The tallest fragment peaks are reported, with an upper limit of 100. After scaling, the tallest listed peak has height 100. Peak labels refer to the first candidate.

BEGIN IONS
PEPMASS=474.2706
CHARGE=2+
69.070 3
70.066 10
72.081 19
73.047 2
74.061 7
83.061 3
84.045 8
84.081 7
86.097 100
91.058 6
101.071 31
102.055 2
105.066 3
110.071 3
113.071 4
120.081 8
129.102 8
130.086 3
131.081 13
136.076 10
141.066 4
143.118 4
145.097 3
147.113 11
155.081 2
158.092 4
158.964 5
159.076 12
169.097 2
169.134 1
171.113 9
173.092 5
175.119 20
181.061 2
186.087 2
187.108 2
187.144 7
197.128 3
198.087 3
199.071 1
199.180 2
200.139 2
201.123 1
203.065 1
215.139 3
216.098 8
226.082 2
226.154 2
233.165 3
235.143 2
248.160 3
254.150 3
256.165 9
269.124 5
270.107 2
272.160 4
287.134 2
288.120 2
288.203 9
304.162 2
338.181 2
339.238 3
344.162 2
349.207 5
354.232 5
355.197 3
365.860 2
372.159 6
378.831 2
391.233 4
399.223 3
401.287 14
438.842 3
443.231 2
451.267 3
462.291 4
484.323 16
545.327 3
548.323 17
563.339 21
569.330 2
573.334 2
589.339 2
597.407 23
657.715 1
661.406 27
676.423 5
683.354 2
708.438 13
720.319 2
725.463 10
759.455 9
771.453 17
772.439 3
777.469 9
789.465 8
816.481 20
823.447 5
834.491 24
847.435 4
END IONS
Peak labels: 84.05 imm. Q-NH3, 86.10 imm. L/I, 101.07 imm. Q, 131.08 a2, 141.07 b2-H2O, 158.09 y1-NH3, 159.08 b2, 175.12 y1, 269.12 b3-H2O, 270.11 b3-NH3, 287.13 b3, 288.20 y2, 401.29 y3, 484.32 y4-CH4SO, 548.32 y4, 597.41 y5-CH4SO, 661.41 y5, 725.46 y6-CH4SO, 772.44 y6-NH3, 789.47 y6
Top candidate: ASQLM(ox)LIR [confident, 99%]
Mass error: -0.4 ppm
From protein: Large ribosomal subunit protein uL10 (rpl10p, A0A060HH77)
Residues: 44-51
Protein's organism: Nitrososphaera viennensis
Precursor neutral mass: 946.527 Da

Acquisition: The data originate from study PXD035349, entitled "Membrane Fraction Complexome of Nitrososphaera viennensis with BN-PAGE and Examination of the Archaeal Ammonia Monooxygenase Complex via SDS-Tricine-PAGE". The sample under study is from Nitrososphaera viennensis EN76. Experimental condition: strain: EN76; material: membrane fraction; medium: freshwater medium with ammonium chloride and pyruvate; setting: continuous bioreactor culture; extract: n-dodecyl-beta-D-maltoside solubilised membrane proteins, gel bands. The protein sample was treated with trypsin for digestion. The instrument used was Q Exactive HF. Peaks come from MaxQuant's processed lists, in which most multiply charged fragments are given as 1+.